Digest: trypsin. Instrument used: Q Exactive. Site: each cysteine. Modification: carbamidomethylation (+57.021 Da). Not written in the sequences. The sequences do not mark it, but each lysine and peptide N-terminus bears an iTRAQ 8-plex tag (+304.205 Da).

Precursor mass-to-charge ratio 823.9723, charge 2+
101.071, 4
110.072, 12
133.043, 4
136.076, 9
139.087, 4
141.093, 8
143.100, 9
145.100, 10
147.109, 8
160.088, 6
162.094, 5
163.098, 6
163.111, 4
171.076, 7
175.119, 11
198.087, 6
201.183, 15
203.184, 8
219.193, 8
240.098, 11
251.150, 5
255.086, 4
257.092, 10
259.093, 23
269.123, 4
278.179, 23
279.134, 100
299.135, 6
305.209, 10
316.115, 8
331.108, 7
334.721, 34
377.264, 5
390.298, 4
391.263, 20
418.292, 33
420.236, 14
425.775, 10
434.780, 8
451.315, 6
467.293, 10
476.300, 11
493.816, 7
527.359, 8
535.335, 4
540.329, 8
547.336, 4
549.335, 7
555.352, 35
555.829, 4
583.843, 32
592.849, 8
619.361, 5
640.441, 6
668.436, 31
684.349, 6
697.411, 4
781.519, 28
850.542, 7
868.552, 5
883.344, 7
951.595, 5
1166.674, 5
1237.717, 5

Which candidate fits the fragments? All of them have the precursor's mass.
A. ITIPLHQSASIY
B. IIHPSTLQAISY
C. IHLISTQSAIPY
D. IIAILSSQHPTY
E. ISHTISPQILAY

Choice C (IHLISTQSAIPY).

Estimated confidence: 0.99
Assigned peaks:
| m/z | ion |
|---|---|
| 279.134 | y2 |
| 555.352 | b2 |
| 418.292 | b1 |
| 583.843 | b8-H2O^2 |
| 668.436 | b3 |
| 781.519 | b4 |
| 110.072 | H immonium |
| 476.300 | b6-H2O^2 |
| 305.209 | intact tag |
| 136.076 | Y immonium |
| 540.329 | b7-H2O^2 |
| 527.359 | a2 |
| 592.849 | b8^2 |
| 850.542 | b5-H2O |
| 549.335 | b7^2 |
| 640.441 | a3 |
| 951.595 | b6-H2O |
| 1237.717 | b9-H2O |
| 251.150 | internal-HL |
| 868.552 | b5 |
| 1166.674 | b8-H2O |
| 619.361 | b9-H2O^2 |
| 390.298 | a1 |
| 101.071 | Q immonium |